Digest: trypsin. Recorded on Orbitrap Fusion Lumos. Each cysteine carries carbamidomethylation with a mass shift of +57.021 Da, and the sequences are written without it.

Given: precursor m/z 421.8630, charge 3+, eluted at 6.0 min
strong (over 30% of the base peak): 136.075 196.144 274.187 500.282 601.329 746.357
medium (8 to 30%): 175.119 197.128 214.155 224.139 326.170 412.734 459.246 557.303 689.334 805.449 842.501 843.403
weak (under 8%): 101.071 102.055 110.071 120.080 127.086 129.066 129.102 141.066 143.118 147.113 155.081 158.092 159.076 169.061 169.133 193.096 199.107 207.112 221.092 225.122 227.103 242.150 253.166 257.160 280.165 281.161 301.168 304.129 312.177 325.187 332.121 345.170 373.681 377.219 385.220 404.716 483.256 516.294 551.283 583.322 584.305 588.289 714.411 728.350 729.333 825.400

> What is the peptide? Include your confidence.
* EGYAPGTEFHR - 0.99

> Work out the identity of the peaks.
175.119 = y1 | 312.177 = y2 | 459.246 = y3 | 588.289 = y4 | 689.334 = y5 | 345.170 = y5++ | 746.357 = y6 | 373.681 = y6++ | 843.403 = y7 | 158.092 = y1-NH3 | 728.350 = y6-H2O | 729.333 = y6-NH3 | 825.400 = y7-H2O | 169.061 = b2-H2O | 332.121 = b3-H2O | 102.055 = a1 | 159.076 = a2 | 110.071 = H immonium | 120.080 = F immonium | 136.075 = Y immonium

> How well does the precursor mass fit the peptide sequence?
A theoretical m/z of 421.8633 puts the error at -0.7 ppm.

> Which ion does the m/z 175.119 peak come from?
The signal at m/z 175.119 corresponds to y1, namely the last residue (R), charge 1+.

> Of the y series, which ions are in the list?
y1, y2, y3, y4, y5, y6 and y7.